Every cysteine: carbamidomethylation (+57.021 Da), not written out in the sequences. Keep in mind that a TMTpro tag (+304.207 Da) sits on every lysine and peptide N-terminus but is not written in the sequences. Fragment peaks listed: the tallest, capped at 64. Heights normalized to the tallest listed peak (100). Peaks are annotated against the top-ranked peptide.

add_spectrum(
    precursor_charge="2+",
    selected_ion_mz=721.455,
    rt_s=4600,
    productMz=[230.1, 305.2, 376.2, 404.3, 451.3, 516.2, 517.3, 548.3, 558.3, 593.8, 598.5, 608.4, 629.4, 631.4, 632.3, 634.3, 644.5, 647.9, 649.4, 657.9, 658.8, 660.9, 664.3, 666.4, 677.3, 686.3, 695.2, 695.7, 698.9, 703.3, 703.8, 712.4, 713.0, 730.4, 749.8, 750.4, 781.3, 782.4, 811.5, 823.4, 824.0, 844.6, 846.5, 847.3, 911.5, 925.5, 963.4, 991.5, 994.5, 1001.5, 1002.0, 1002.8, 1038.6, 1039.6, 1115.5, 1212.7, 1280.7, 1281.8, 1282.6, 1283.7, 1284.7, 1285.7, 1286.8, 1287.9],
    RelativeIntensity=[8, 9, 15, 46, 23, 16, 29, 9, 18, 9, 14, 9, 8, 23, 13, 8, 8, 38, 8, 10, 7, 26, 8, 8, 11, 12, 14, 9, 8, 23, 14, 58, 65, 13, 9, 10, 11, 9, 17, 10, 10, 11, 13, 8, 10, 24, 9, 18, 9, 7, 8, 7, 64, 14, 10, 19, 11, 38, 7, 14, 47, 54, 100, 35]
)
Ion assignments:
* 451.3 = y1
* 598.5 = y2
* 811.5 = y4
* 925.5 = y5
* 1038.6 = y6
* 404.3 = b1
* 517.3 = b2
* 631.4 = b3
* 730.4 = b4
* 844.6 = b5
* 991.5 = b6
* 376.2 = a1
* 1039.6 = y6 M+1
Matches: {"VLNVNFK": "99%"}
Modifications: only the fixed ones
Chemical formula: C55[13C]14H114N12[15N]4O16
Explained intensity: 26%
Bonds covered: 6 of 6
Source protein: 3-oxoacyl-[acyl-carrier protein] reductase (KY5_5885c, A0A291QHI1)
Order not fixed by the main ion series: none

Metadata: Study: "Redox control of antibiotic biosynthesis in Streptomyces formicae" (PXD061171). Organism: Streptomyces formicae. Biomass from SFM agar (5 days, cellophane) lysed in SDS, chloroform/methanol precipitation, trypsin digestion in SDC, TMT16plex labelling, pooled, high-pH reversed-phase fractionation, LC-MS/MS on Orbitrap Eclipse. Recorded for this sample: material: whole-cell biomass; medium: SFM agar; time: 5 days growth. Enzyme: trypsin. The fragmentation method was CID, and the measurements were made on Orbitrap Eclipse. Fragments were measured at unit resolution, so match them within 0.5 m/z.